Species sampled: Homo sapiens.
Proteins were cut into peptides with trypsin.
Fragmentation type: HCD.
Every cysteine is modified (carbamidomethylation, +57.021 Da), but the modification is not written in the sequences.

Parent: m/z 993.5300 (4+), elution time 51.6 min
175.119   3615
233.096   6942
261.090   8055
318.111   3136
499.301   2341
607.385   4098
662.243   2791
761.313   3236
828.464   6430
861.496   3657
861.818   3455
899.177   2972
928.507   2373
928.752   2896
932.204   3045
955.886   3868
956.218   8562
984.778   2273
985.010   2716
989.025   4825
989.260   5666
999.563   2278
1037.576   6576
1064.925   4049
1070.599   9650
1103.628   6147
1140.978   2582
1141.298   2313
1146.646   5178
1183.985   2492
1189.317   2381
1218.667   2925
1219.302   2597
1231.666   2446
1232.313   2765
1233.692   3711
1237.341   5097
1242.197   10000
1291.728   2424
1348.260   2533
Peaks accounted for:
- y1 +R, 175.119
- y9(2+), 607.385
- y21(2+), 1242.197
- y21(3+), 828.464
- y22(2+) +V, 1291.728
- y22(3+), 861.496
- y23(2+) +I, 1348.260
- y23(3+), 899.177
- y24(3+) +V, 932.204
- y25(3+) +A, 955.886
- y26(3+) +M, 999.563
- y27(3+) +N, 1037.576
- y28(3+) +V, 1070.599
- y29(3+) +V, 1103.628
- y30(3+) +E, 1146.646
- y31(3+) +Q, 1189.317
- y33(3+) +GS, 1237.341
- b2 +ME, 261.090
- b3 +G, 318.111
- b6 +SQE, 662.243
- b7 +V, 761.313
- y21-NH3(2+), 1233.692
- a2, 233.096
- precursor-NH3(4+), 989.025
- y25(3+)+i, 956.218
Peptide call: MEGSQEVVNMAVIVPKEEGVISVSEDRTVRVWLKR at M+1
Conf.: fairly high
Close rivals: none found
Modifications: none; Molecular formula: C172H289N49O54S2; Share of listed intensity explained: 73%; Backbone bonds with an ion: 15 of 34; Protein's organism: Homo sapiens; Measured neutral mass: 3970.091 Da (M+1 peak)